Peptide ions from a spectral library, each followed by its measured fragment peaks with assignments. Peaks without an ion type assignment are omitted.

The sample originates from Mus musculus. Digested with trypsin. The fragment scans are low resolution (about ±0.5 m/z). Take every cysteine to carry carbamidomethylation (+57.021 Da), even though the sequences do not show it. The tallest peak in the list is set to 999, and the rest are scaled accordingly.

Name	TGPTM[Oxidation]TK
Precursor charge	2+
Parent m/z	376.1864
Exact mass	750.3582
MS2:
129.11:999 y1-H2O
131.06:443 a2
147.12:279 y1
159.07:266 b2
248.09:192 y2
297.25:617 y5^2
395.18:195 y3
496.22:420 y4
Estimated confidence: 99%